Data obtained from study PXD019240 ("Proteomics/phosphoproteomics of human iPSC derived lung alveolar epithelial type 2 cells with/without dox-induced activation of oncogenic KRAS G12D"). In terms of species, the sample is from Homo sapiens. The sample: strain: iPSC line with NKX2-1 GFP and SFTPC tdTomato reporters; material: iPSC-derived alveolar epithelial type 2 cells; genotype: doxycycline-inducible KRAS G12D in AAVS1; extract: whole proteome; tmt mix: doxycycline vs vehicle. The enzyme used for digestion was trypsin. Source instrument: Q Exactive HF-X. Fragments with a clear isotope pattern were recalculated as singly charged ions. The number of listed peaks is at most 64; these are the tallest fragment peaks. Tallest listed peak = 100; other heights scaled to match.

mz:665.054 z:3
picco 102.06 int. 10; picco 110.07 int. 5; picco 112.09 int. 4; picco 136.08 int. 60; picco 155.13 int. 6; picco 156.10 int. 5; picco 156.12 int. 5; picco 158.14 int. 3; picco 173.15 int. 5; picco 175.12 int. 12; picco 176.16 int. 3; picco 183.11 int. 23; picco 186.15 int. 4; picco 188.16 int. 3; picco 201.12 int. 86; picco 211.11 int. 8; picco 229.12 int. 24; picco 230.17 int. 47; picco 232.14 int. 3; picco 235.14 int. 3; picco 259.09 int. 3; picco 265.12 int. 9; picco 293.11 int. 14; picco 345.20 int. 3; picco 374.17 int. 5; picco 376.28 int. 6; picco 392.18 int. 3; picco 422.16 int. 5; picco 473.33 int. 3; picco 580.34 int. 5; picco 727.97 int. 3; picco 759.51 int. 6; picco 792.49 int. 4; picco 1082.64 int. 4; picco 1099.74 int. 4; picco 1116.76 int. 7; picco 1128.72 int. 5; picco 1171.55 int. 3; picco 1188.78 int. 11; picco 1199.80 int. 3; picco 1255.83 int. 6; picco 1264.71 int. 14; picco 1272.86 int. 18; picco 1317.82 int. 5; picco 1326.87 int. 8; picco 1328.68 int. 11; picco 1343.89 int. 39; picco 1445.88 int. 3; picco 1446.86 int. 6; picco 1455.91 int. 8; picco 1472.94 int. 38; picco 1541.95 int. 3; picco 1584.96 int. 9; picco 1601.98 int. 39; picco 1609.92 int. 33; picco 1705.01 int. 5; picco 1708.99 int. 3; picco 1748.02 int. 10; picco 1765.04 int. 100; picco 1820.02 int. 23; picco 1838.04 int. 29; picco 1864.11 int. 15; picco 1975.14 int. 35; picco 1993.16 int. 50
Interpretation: EVYEEAGVK[TMT6plex]GK[TMT6plex]LGR
Confidence: 0.99
Intensity explained: 70%; Measured neutral mass: 1992.140 Da; Order taken from the database: G7-V8, G10-L12
Annotated peaks:
  102.06 a1
  112.09 imm. R-NH3
  136.08 imm. Y
  175.12 y1
  201.12 a2
  211.11 b2-H2O
  229.12 b2
  230.17 intact tag
  232.14 y2
  259.09 int. EE
  265.12 int. YE-CO
  293.11 int. YE
  374.17 b3-H2O
  392.18 b3
  422.16 int. YEE
  727.97 y10-H2O++
  759.51 y5
  792.49 y11-H2O++
  1099.74 y6-NH3
  1116.76 y6
  1255.83 y8-NH3
  1272.86 y8
  1326.87 y9-NH3
  1343.89 y9
  1455.91 y10-NH3
  1472.94 y10
  1584.96 y11-NH3
  1601.98 y11
  1748.02 y12-NH3
  1765.04 y12
  1864.11 y13
  1993.16 precursor